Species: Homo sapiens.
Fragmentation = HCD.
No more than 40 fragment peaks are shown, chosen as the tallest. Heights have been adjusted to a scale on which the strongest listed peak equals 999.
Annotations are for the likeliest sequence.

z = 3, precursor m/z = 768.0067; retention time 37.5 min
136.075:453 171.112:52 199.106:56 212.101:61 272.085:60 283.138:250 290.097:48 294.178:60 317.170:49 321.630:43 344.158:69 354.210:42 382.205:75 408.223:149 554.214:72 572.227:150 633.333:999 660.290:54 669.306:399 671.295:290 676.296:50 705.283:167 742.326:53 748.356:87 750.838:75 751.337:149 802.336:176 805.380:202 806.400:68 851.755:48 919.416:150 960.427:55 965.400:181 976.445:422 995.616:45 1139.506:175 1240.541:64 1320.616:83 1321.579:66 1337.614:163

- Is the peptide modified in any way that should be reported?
  None to report.

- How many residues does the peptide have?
  Peptide length = 21 residues.

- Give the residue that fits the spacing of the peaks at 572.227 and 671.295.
  Here the gap is 99.068, a match for valine (V) with its residue mass of 99.068.

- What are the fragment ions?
  immonium Y: 136.08
internal-AV: 171.11
internal-PT: 199.11
internal-PN: 212.10
b3-H2O+: 272.09
internal-PNA: 283.14
b3+: 290.10
y2+: 294.18
y5++: 317.17
internal-PNAV: 382.21
y3+: 408.22
b6-H2O+: 554.21
b6+: 572.23
y5+: 633.33
y12++: 669.31
b7+: 671.30
y13-NH3++: 742.33
y6+: 748.36
y13++: 750.84
b8+: 802.34
y7+: 805.38
y8+: 919.42
b9+: 965.40
y9+: 976.45
y10+: 1139.51
y11+: 1240.54
y12+: 1337.61

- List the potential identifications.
  1. SSDPNAVMYPTYGNGDPQNFK - 0.99

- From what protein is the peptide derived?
  Matrilysin (MMP7, P09237), residues 225 to 245.

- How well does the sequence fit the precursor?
  theoretical_mz=768.0075; error=-1.1 ppm.

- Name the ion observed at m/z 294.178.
  The ion y2+ accounts for m/z 294.178: the last 2 residues (FK), charge 1+.